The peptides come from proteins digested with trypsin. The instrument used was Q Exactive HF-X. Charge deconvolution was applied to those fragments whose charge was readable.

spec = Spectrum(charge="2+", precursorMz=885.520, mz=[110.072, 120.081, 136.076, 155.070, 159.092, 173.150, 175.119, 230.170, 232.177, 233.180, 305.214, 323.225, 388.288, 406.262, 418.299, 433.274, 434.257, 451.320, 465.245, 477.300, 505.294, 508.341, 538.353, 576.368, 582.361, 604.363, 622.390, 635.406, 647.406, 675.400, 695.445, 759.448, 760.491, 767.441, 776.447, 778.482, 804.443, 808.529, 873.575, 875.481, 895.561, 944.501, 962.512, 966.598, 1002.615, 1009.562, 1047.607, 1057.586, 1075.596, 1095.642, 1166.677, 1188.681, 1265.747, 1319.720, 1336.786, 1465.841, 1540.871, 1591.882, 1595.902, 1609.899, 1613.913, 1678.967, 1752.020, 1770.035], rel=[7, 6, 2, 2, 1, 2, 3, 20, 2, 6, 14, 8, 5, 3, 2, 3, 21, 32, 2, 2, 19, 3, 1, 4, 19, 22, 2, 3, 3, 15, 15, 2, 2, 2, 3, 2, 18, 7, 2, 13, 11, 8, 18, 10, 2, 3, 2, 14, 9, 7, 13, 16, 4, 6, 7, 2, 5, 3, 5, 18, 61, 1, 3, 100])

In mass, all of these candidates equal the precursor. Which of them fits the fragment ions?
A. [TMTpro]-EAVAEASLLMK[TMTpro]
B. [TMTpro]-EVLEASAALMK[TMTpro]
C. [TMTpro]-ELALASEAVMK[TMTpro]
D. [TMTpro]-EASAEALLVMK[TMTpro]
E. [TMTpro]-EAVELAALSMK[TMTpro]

Pick A, [TMTpro]-EAVAEASLLMK[TMTpro].

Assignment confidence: 0.99
Peak annotations: 305.214 (intact tag); 406.262 (a1); 434.257 (b1); 451.320 (y1); 477.300 (a2); 505.294 (b2); 576.368 (a3); 582.361 (y2); 604.363 (b3); 647.406 (a4); 675.400 (b4); 695.445 (y3); 776.447 (a5); 804.443 (b5); 808.529 (y4); 875.481 (b6); 895.561 (y5); 944.501 (b7-H2O); 962.512 (b7); 966.598 (y6); 1047.607 (a8); 1057.586 (b8-H2O); 1075.596 (b8); 1095.642 (y7); 1166.677 (y8); 1188.681 (b9); 1265.747 (y9); 1319.720 (b10); 1336.786 (y10); 1770.035 (parent)